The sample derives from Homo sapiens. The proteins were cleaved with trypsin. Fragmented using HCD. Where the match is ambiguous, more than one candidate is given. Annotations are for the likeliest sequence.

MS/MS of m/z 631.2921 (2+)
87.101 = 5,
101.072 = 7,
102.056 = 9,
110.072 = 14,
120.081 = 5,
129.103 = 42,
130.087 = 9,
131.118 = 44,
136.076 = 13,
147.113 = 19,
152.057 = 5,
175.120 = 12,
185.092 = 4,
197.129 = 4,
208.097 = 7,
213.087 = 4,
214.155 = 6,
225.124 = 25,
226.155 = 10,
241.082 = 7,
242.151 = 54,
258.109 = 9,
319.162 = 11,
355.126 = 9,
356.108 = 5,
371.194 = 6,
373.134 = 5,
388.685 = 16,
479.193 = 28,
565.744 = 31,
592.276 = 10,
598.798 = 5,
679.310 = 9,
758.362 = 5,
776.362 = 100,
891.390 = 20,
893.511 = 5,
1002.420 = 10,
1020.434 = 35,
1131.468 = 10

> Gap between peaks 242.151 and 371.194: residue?
The spacing comes out at 129.043. That corresponds to glutamate (E), residue mass 129.043.

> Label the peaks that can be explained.
147.11,y1
319.16,y3
479.19,y4
592.28,y5
679.31,y6
776.36,y7
388.69,y7(2+)
891.39,y8
1020.43,y9
242.15,b2
371.19,b3
129.10,y1-H2O
130.09,y1-NH3
1002.42,y9-H2O
1131.47,y10-NH3
565.74,y10-H2O(2+)
225.12,b2-NH3
214.16,a2
185.09,internal PS
213.09,internal DP
258.11,internal QE
355.13,internal QED-H2O
373.13,internal QED
101.07,Imm-Q
102.06,Imm-E

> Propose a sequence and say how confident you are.
1. IQEDPSLC[Carbamidomethyl]GDK: 0.99

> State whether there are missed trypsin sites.
None were missed.

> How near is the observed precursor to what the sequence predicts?
Theoretical m/z 631.2901; mass error +3.2 ppm.